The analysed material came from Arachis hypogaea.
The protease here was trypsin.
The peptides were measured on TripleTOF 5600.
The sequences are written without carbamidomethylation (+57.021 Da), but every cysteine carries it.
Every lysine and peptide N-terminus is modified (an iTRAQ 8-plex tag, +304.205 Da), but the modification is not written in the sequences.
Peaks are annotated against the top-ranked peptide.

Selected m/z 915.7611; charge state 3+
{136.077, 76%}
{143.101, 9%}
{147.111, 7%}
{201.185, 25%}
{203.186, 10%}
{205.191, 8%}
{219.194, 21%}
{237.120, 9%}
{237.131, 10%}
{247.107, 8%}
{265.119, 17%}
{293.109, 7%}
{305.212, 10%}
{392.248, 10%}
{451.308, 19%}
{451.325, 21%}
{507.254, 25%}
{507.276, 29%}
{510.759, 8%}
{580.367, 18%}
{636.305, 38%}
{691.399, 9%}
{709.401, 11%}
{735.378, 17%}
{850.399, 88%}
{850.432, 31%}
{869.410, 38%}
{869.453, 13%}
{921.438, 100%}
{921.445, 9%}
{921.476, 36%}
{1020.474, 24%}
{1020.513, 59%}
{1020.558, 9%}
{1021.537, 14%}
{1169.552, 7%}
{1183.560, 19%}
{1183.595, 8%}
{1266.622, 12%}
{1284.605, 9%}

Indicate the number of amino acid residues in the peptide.
Peptide length = 18 residues.

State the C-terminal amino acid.
K = lysine.

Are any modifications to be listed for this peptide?
None to report.

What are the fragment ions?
{"451.325": "y1", "580.367": "y2", "709.401": "y3", "392.248": "b1", "507.276": "b2", "636.305": "b3", "735.378": "b4", "850.399": "b5", "921.445": "b6", "1020.513": "b7", "1183.595": "b8", "1284.605": "b9", "691.399": "y3-H2O", "1266.622": "b9-H2O", "247.107": "int. YT-H2O", "265.119": "int. YT", "136.077": "imm(Y)", "305.212": "intact tag"}

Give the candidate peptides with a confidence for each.
1) SDEVDAVYTYESNVCEEK - 0.99